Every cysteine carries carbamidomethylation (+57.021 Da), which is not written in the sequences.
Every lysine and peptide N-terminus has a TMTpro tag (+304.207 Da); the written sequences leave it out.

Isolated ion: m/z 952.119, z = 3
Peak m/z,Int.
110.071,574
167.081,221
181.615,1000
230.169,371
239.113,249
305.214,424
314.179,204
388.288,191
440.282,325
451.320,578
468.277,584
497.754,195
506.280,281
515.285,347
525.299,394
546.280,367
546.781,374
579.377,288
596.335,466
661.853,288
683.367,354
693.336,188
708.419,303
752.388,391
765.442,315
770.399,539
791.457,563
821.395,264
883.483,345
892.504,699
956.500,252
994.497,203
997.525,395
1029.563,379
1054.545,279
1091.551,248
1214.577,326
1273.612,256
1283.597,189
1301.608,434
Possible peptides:
  YGASSLNGCSPS[+79.9663]PVHTM[+15.9949]EQK (75%)
  YGASSLNGCS[+79.9663]PSPVHTM[+15.9949]EQK (15%)
  YGASSLNGCSPSPVHT[+79.9663]M[+15.9949]EQK (5%)
Source protein: Ankyrin repeat domain-containing protein 50 (ANKRD50, Q9ULJ7); Protein positions: 1100-1119; Organism: Homo sapiens
What each peak is, taking the likeliest candidate: y(5)-CH4SO at 892.50, b(1) at 468.28, y(1) at 451.32, imm. H at 110.07, y(4)-CH4SO at 791.46, b(5) at 770.40, b(3) at 596.34, b(10) at 1301.61, tag ion at 305.21, b(7) at 997.53, b(2) at 525.30, b(5)-H2O at 752.39, y(6)-CH4SO at 1029.56, b(4) at 683.37, b(6) at 883.48, b(9) at 1214.58, a(1) at 440.28, y(3) at 708.42, y(2) at 579.38, b(8) at 1054.55, a(10) at 1273.61, y(5) at 956.50, internal-HT at 239.11, b(10)-H2O at 1283.60

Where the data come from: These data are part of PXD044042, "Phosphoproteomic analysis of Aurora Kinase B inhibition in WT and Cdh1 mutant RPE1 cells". The sample under study is from Homo sapiens. Sample conditions: strain: RPE1; material: cells; tmt mix: wild type and Cdh1 mutant, barasertib and untreated. Proteolysis was carried out with trypsin. MS2 spectra: HCD, acquired on Orbitrap Eclipse.